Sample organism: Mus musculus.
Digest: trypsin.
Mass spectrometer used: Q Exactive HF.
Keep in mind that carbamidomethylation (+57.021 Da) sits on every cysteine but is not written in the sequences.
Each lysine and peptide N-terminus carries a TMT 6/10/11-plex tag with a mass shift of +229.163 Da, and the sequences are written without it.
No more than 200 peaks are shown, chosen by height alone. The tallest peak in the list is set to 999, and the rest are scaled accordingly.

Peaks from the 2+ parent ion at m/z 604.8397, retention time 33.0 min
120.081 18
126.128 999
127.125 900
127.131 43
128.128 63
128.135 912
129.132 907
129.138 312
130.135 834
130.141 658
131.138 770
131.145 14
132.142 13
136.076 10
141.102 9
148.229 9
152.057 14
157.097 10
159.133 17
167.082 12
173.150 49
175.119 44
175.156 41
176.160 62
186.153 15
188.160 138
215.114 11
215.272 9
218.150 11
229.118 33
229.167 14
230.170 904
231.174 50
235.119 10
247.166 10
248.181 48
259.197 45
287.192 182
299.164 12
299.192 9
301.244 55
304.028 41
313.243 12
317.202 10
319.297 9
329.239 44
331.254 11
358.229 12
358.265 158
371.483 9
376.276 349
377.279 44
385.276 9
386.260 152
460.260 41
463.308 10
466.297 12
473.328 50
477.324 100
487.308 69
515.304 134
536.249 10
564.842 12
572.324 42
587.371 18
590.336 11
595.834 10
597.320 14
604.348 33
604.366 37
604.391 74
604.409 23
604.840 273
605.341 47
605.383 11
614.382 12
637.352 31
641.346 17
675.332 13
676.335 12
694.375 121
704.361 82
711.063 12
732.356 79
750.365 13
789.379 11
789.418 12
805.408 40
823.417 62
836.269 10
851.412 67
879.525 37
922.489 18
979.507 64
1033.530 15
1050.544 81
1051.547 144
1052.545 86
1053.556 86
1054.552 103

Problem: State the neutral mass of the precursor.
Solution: 1207.665 Da [(m/z − 1.00728) × 2].

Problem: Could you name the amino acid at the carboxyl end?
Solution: Lysine, written K.

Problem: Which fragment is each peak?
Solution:
y1 +K: 376.28
y2 +T: 477.32
y3 +C: 637.35
y4 +G: 694.38
y5 +E: 823.42
y6 +V: 922.49
b1 +G: 287.19
b2 +V: 386.26
b3 +E: 515.30
b4 +G: 572.32
b5 +C: 732.36
y5-H2O: 805.41
a1: 259.20
a2: 358.27
a3: 487.31
a5: 704.36
prec-H2O++: 595.83
prec++: 604.84
whole tag: 230.17
tag reporter: 126.13
tag reporter: 127.13
tag reporter: 127.13
tag reporter: 128.13
tag reporter: 128.14
tag reporter: 129.13
tag reporter: 129.14
tag reporter: 130.14
tag reporter: 130.14
tag reporter: 131.14
tag reporter: 131.15
tag reporter 13C: 132.14
whole tag 13C: 231.17
y1 13C: 377.28
prec++ 13C: 605.34

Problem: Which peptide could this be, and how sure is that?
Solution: GVEGCTK
Match confidence: almost certain, 99%

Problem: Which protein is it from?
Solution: CD81 antigen (Cd81, P35762), residues 2 to 8.

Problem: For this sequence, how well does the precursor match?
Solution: Calculated m/z: 604.8391; error: +1.0 ppm.